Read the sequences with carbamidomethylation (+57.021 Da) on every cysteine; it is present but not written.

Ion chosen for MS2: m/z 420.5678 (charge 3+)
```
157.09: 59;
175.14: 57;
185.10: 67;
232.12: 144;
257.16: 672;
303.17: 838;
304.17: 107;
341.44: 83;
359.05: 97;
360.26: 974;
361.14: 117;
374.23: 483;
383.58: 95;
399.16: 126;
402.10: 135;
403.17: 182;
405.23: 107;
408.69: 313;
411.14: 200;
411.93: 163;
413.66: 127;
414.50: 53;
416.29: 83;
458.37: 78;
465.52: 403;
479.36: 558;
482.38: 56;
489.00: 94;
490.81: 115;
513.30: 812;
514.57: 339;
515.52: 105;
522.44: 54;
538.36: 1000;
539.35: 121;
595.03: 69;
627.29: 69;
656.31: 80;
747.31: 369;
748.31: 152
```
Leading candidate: ALVHYYPLAGR
Confidence: 99%
Calculated mass: 1258.6822 Da
Mass error: -0.5 ppm
Cleavages seen: 8 of 10
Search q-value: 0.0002
Species: Ceratopteris richardii
Order not shown by the fragments: H4-Y6
Peaks accounted for:
- y9++, 538.36
- y3+, 303.17
- y5+, 513.30
- y5++, 257.16
- b8++, 479.36
- b6++, 374.23
- b6+, 747.31
- b9++, 514.57
- b4-H2O+, 403.17
- b6+ M+1, 748.31
- y2+, 232.12
- b7-H2O++, 413.66
- y4-NH3+, 399.16
- y8++, 489.00
- y4+, 416.29
- y10++, 595.03
- b2+, 185.10
- y1+, 175.14

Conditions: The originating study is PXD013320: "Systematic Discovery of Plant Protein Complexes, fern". Taxonomy: Ceratopteris richardii. Sample details: run type: fraction series; material: frond extract; extract: native extract, size exclusion chromatography. The protease used was trypsin. Note that the instrument was Orbitrap Fusion. Low-resolution MS/MS; allow 0.5 m/z on fragment masses.